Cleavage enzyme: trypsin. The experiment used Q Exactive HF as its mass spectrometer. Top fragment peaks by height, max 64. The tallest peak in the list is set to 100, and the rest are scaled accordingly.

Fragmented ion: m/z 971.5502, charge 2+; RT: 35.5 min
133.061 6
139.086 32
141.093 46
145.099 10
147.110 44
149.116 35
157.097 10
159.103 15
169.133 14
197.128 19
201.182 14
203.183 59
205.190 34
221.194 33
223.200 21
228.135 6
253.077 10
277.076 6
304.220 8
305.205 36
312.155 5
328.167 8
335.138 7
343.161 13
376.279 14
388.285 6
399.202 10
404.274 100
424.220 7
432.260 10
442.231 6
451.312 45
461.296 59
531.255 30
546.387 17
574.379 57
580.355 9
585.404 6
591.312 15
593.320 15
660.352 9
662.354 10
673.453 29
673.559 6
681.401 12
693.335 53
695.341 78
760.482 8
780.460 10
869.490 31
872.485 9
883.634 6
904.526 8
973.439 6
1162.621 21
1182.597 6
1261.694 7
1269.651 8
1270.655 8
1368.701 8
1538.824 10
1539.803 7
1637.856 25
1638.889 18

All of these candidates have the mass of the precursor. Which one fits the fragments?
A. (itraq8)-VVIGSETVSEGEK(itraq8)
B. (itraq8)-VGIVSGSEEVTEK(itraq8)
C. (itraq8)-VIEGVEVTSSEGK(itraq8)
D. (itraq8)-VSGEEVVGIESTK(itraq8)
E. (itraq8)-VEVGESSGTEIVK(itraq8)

Choice B, (itraq8)-VGIVSGSEEVTEK(itraq8). Matched ions (b and y): 8 for A, 15 for B, 3 for C, 3 for D and 3 for E.

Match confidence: 99%
Peak labels: 376.28 a1 | 404.27 b1 | 451.31 y1 | 461.30 b2 | 546.39 a3 | 574.38 b3 | 580.36 y2 | 673.45 b4 | 681.40 y3 | 760.48 b5 | 780.46 y4 | 904.53 b7 | 1162.62 b9 | 1182.60 y8 | 1261.69 b10 | 1269.65 y9 | 1270.66 y9 isotope | 1368.70 y10 | 1538.82 y12